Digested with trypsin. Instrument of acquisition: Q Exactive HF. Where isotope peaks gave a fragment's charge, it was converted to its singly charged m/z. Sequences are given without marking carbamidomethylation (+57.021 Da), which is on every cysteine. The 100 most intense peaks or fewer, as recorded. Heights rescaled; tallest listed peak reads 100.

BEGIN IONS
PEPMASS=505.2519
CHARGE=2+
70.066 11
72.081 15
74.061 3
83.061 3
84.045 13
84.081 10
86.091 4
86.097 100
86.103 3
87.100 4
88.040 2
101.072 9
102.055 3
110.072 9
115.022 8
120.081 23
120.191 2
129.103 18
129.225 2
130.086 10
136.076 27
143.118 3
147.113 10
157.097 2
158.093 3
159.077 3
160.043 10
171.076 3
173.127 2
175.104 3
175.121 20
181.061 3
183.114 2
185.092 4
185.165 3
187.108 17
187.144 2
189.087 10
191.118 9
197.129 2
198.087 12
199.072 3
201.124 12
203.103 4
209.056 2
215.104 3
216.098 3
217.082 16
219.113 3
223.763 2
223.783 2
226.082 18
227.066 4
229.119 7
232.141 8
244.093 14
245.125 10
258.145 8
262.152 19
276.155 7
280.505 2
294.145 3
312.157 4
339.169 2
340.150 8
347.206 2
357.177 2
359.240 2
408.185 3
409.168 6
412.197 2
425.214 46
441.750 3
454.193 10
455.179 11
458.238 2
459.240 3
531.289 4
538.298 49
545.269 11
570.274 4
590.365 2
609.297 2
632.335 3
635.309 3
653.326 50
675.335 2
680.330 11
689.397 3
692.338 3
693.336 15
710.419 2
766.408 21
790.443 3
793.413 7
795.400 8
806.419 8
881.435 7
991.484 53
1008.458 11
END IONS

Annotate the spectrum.
84.05 -> imm. Q-NH3; 86.10 -> imm. L/I; 87.10 -> imm. L/I 13C; 88.04 -> imm. D; 101.07 -> a1; 136.08 -> imm. Y; 158.09 -> y1-NH3; 175.12 -> y1; 201.12 -> DL-CO internal; 216.10 -> a2; 226.08 -> b2-H2O; 227.07 -> b2-NH3; 229.12 -> DL internal; 244.09 -> b2; 245.13 -> y2-NH3; 262.15 -> y2; 339.17 -> b3-H2O; 340.15 -> b3-NH3; 357.18 -> b3; 408.19 -> y3-NH3; 425.21 -> y3; 454.19 -> b4-H2O; 455.18 -> b4-NH3; 538.30 -> y4; 635.31 -> y5-H2O; 653.33 -> y5; 766.41 -> y6; 881.44 -> y7

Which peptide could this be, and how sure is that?
QDLDIYSR - 0.99

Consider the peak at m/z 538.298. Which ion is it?
You are looking at y4 at m/z 538.298, which corresponds to the last 4 residues (IYSR), charge 1+.

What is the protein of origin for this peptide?
Amine oxidase domain-containing protein (BJF96_g5050, A0A2J8ECS8), residues 436 to 443.

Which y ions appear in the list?
y1, y2, y3, y4, y5, y6 and y7.

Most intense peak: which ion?
That peak, m/z 86.097, is imm. L/I: the immonium ion of leucine or isoleucine.